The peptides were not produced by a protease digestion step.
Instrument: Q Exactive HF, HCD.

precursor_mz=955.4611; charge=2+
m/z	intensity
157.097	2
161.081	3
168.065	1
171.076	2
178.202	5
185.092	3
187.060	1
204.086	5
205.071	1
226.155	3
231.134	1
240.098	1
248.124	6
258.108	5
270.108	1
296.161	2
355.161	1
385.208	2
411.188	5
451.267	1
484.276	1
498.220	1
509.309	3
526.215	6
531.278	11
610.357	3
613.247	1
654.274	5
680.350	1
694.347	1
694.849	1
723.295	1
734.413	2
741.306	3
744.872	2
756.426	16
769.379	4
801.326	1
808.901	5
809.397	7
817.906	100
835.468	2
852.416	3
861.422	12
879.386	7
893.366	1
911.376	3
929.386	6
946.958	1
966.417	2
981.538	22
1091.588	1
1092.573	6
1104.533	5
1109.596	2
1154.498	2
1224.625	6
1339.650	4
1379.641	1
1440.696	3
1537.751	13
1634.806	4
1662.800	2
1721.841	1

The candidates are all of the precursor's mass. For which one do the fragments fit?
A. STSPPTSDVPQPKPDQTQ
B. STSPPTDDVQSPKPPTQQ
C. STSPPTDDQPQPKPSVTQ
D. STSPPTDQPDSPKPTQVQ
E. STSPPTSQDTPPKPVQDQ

The answer is C. Counting the matched b and y ions gives 10 for A, 11 for B, 19 for C, 9 for D and 8 for E.

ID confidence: very high
Annotated peaks:
817.906 y15 2+
981.538 y9
756.426 y7
1537.751 y14
861.422 y16 2+
531.278 y5
809.397 y15-NH3 2+
248.124 y2
929.386 b9
1092.573 y10-NH3
1224.625 y11
526.215 int(PPTDD)
654.274 int(PPTDDQ)
808.901 y15-H2O 2+
411.188 int(PPTD)
258.108 b3-H2O
769.379 y14 2+
1339.650 y12
1634.806 y15
911.376 b9-H2O
1440.696 y13
852.416 y16-H2O 2+
226.155 int(PK)
185.092 int(SP)
509.309 int(PKPSV)
610.357 int(PKPSVT)
1109.596 y10
1154.498 b11
1662.800 b16
157.097 int(SP-CO)
296.161 int(PPT)
385.208 int(PSVT)
171.076 b2-H2O
355.161 b4-H2O
801.326 b8
1091.588 y10-H2O
451.267 int(PQPK)
1379.641 b13
1721.841 y16